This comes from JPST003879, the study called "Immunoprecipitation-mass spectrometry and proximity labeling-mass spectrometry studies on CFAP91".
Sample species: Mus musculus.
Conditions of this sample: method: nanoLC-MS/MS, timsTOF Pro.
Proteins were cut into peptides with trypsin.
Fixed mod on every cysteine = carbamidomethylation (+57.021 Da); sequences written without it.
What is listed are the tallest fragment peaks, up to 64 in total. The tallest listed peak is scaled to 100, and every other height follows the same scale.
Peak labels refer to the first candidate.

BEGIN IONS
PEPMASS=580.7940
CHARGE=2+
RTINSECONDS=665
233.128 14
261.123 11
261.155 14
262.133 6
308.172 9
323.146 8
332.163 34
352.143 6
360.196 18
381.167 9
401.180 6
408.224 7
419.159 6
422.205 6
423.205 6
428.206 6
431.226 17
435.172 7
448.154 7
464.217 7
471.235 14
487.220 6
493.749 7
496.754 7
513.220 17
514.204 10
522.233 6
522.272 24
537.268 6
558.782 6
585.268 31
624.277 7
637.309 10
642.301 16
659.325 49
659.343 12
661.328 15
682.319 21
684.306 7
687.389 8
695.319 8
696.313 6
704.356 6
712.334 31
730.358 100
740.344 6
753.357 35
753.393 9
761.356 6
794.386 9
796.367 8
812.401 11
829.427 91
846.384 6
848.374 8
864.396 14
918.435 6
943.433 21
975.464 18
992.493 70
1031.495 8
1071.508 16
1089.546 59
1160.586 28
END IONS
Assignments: 233.128 [int. PY-CO], 261.123 [int. PY], 261.155 [y2], 308.172 [int. VAH], 323.146 [int. AHN], 332.163 [b3], 408.224 [y3], 431.226 [b4], 471.235 [int. YVAH], 496.754 [y8^2+], 513.220 [int. HNFN], 522.272 [y4], 642.301 [y5-NH3], 659.325 [y5], 730.358 [y6], 753.357 [b7], 812.401 [y7-NH3], 829.427 [y7], 975.464 [y8-NH3], 992.493 [y8], 1089.546 [y9], 1160.586 [precursor]
Sequence: APYVAHNFNK (confident, 99%)
PTMs: none; Chemical formula: C54H77N15O14; Mass error: -3.4 ppm; Share of listed intensity explained: 61%; Cleavages seen: 8 of 9; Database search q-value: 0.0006; Termini: one end was not made by the enzyme